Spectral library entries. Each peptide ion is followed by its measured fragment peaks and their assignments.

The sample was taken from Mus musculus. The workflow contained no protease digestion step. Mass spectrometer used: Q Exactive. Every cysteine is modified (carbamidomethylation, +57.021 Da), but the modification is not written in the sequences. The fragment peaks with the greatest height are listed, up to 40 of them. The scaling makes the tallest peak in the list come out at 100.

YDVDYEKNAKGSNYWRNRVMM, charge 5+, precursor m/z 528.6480
102.055 3 imm(E)
104.053 3 imm(M)
110.071 3
119.049 7
120.081 8
129.102 19
132.102 4
136.076 56 imm(Y)
147.044 5
169.097 3
173.129 2
187.107 31 int. DV-CO
215.102 7 int. DV
233.092 4
240.134 3
251.102 10 a2
279.097 6 b2
1069.615 2
1114.555 2
1238.579 9 y20^2+
1356.628 3 y10
1381.811 2
1413.648 26 y11
1541.743 10 y12
1595.772 2
1612.778 11 y13
1709.796 3 y14-NH3
1726.824 29 y14
1837.903 5 y15-NH3
1854.917 24 y15
1965.939 9 y16-H2O
1983.947 19 y16
2019.149 2
2131.010 8
2147.022 43 y17
2243.027 4 b18-NH3
2245.008 3
2245.035 16 y18-NH3
2262.049 100 y18
2361.113 14 y19
Confidence: 99%

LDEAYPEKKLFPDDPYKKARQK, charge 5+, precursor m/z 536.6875
110.072 14
120.081 30 imm(F)
129.102 36 y1-H2O
136.076 51 imm(Y)
157.133 9
173.128 9
183.113 9
201.123 15 a2
207.113 7
217.082 14 int. DE-CO
229.118 12 b2
245.077 21 int. DE
316.114 16 int. DEA
630.407 11 y5
743.443 14 int. PEKKLF
758.508 8 y6
890.528 11
1018.615 90 y8
1070.553 9
1133.647 17 y9
1149.576 11
1283.671 12 y21^2+
1345.710 56 y11
1433.685 7
1492.791 17 y12
1571.869 8
1605.881 12 y13
1733.973 8 y14
1839.959 19
1925.956 22
1941.012 100
2006.039 16
2012.992 49
2042.062 61
2088.164 89 y17
2218.130 15
2251.223 22 y18
2322.265 19 y19
2433.275 30 y20-H2O
2506.548 17
Confidence: 99%

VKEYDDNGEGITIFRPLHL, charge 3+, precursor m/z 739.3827
101.068 8
102.055 15 imm(E)
110.072 37 imm(H)
120.081 34 imm(F)
129.102 100
130.050 5
133.060 7
136.075 35 imm(Y)
143.117 6
159.091 10
169.133 5
183.149 5
201.123 6
215.138 15 int. IT
228.134 8
228.170 12 b2
240.134 5
269.160 11 y2
286.139 6
299.171 8
357.213 8 b3
479.298 5 y4
782.468 24 y6
862.405 6
895.560 9 y7
930.460 7 y16^2+
974.493 11 b17^2+
996.599 44 y8
1107.448 7 b10
1166.711 14 y10
1442.661 9
1478.177 39
1696.860 11 y15
1841.887 6 y16-H2O
1848.940 8
1970.953 12 y17-H2O
1988.967 23 y17
2117.048 18 y18
2137.079 22
2223.118 5
Confidence: 99%